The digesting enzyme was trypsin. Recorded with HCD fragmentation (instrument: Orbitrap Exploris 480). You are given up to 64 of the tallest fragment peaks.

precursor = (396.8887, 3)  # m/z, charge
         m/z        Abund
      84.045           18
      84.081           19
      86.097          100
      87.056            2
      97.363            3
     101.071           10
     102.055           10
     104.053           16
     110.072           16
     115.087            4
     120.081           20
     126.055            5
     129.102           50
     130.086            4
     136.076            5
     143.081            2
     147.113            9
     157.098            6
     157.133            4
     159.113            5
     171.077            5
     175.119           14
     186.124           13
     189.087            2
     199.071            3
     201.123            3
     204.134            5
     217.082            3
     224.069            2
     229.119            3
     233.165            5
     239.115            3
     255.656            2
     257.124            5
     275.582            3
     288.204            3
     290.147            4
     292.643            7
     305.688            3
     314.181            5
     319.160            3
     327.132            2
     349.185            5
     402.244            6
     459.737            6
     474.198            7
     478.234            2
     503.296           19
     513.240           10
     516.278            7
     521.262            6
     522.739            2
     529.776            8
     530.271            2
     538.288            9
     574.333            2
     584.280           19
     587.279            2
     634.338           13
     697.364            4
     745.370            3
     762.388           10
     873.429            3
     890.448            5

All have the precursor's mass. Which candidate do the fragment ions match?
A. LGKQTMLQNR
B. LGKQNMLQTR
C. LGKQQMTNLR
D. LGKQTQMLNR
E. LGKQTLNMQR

Candidate C: LGKQQMTNLR.

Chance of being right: 99%
Annotation:
ion	m/z
y1	175.119
y2	288.204
y3	402.244
y4	503.296
y5	634.338
y6	762.388
y7	890.448
y9 2+	538.288
y6-NH3	745.370
y7-NH3	873.429
y9-NH3 2+	529.776
internal GKQ	314.181
imm Q-NH3	84.045
imm K-NH3	84.081
imm L/I	86.097
imm N	87.056
imm Q	101.071
imm M	104.053
Probably mixed in: QSEFLAGHDGK (3+, m/z 396.86): y1 147.113, y2 204.134, y3 319.160, y5 513.240, y6 584.280, y7 697.364